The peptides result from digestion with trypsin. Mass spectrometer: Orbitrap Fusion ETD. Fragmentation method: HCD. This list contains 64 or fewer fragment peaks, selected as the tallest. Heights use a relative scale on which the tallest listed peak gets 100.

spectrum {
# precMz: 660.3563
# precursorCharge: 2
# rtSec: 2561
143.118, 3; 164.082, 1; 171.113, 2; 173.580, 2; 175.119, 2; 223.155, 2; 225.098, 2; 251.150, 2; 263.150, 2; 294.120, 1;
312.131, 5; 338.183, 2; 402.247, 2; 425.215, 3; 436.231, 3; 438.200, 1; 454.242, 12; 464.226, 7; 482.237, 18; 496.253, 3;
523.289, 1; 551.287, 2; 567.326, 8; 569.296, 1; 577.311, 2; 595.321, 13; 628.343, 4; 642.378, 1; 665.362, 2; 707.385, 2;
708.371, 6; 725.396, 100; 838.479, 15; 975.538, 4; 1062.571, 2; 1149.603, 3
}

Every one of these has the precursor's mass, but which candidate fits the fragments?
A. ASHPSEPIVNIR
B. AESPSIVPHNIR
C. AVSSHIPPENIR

Option C, AVSSHIPPENIR. b and y ions matched: 2 for A, 2 for B and 11 for C.

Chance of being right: 99%
Labelled peaks:
175.119: y1
402.247: y3
628.343: y5
725.396: y6
838.479: y7
975.538: y8
1062.571: y9
1149.603: y10
171.113: b2
482.237: b5
595.321: b6
707.385: y6-18
708.371: y6-17
464.226: b5-18
577.311: b6-18
143.118: a2
454.242: a5
567.326: a6
223.155: int(HI-28)
225.098: int(SH)
251.150: int(HI)
294.120: int(SSH-18)
312.131: int(SSH)
338.183: int(SHI)
425.215: int(SSHI)
438.200: int(PPEN)
551.287: int(PPENI)